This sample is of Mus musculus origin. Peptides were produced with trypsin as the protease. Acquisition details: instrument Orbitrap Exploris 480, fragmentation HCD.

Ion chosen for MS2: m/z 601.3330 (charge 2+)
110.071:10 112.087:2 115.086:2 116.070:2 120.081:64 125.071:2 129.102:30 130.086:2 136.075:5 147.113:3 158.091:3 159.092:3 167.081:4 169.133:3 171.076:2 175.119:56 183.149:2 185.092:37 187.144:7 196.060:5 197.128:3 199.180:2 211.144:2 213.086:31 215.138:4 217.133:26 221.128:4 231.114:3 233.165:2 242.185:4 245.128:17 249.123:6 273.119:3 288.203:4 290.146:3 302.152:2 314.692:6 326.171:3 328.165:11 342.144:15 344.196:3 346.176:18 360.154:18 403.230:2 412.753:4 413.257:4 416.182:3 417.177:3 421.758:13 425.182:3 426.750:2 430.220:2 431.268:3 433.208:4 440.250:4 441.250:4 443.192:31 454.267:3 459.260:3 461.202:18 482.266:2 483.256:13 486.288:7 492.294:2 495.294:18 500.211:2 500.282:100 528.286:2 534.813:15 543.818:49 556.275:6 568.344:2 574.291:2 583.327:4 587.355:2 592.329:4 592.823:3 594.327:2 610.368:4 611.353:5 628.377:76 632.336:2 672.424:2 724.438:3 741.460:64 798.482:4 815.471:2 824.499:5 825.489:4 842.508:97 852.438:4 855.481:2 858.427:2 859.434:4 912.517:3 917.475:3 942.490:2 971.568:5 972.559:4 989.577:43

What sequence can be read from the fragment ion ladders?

The precursor m/z of 601.3330 at charge 2+ translates to a neutral mass of 1200.651 Da.

In the y series, reading runs from the C-terminus and begins at water plus a proton (19.018):
y1 175.119: +156.101 = R
y2 290.146: +115.027 = D
y3 403.230: +113.084 = L/I
y4 500.282: +97.052 = P
y5 628.377: +128.095 = K
y6 741.460: +113.083 = L/I
y7 842.508: +101.048 = T
y8 989.577: +147.069 = F
Intact peptide (MH+) less the final y ion: 212.08 = a gap that may be D + P (this step gives no order)

The b ladder begins at 1.007 (a proton) and is read from the N-terminus:
b2 213.086: +212.079 = a gap that may be D + P (this step gives no order)
b3 360.154: +147.068 = F
b4 461.202: +101.048 = T
b5 574.291: +113.089 = L/I
b? 912.517: +338.226 = residues left unassigned
Between the last b ion and the whole peptide (MH+ - H2O): 271.13 = a gap that may be D + R (this step gives no order)

That gives (212.079 Da)FTLKPLDR; these steps do not settle the rest. L is written for L/I.

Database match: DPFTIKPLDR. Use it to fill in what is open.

DP weighs 212.080, for the gap of 212.079.
The peptide's calculated mass is 1200.650 Da.

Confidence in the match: very strong
Ions assigned: {"112.087": "imm(R-NH3)", "120.081": "imm(F)", "158.091": "y1-NH3", "175.119": "y1", "183.149": "internal PL-CO", "185.092": "a2", "187.144": "internal TI-CO", "197.128": "internal TI-H2O", "211.144": "internal PL", "213.086": "b2", "215.138": "internal TI", "217.133": "internal PF-CO", "221.128": "internal FT-CO", "231.114": "internal FT-H2O", "242.185": "internal IK", "245.128": "internal PF", "249.123": "internal FT", "273.119": "y2-NH3", "290.146": "y2", "314.692": "y5^2+", "326.171": "internal PLD", "328.165": "internal PFT-H2O", "342.144": "b3-H2O", "346.176": "internal PFT", "360.154": "b3", "403.230": "y3", "412.753": "y7-H2O^2+", "413.257": "y7-H2O^2+ isotope", "421.758": "y7^2+", "433.208": "a4", "443.192": "b4-H2O", "454.267": "internal KPLD", "459.260": "internal PFTI", "461.202": "b4", "482.266": "y4-H2O", "483.256": "y4-NH3", "486.288": "y8-H2O^2+", "495.294": "y8^2+", "500.282": "y4", "534.813": "y9-H2O^2+", "543.818": "y9^2+", "556.275": "b5-H2O", "574.291": "b5", "587.355": "internal PFTIK", "592.329": "parent-H2O^2+", "592.823": "parent-NH3^2+", "610.368": "y5-H2O", "611.353": "y5-NH3", "628.377": "y5", "724.438": "y6-NH3", "741.460": "y6", "824.499": "y7-H2O", "825.489": "y7-NH3", "842.508": "y7", "912.517": "b8", "971.568": "y8-H2O", "972.559": "y8-NH3", "989.577": "y8"}